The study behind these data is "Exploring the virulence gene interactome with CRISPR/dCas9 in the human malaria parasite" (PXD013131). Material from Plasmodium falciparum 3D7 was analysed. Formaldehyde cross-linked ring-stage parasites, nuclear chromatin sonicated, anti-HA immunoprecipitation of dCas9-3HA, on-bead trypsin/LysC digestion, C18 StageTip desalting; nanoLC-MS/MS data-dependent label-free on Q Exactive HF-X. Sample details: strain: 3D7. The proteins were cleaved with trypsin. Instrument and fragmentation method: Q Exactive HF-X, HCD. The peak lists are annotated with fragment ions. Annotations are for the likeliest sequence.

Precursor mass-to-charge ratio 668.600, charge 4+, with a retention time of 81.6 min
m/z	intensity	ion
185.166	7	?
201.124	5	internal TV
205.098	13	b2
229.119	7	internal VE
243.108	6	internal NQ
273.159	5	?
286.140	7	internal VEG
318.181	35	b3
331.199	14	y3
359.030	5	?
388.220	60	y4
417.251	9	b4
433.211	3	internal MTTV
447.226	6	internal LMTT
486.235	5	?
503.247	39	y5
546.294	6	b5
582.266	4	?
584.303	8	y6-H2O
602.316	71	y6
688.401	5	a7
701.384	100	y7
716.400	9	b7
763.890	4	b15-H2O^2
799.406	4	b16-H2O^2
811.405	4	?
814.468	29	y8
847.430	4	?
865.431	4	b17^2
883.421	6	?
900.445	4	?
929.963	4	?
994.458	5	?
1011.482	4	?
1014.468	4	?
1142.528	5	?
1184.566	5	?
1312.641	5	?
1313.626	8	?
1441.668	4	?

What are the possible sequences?
FGIVEGLMTTVHASTANQLVVDGPSK
Confidence: confident, 99%
Not ruled out: nothing close

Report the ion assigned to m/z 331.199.
m/z 331.199 = y3; the last 3 residues (PSK), charge 1+.

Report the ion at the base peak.
The signal at m/z 701.384 is annotated y7: the last 7 residues (VVDGPSK), charge 1+.

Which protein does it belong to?
Glyceraldehyde-3-phosphate dehydrogenase (PF3D7_1462800, Q8IKK7), residues 169 to 194.

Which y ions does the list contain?
y3, y4, y5, y6, y7 and y8.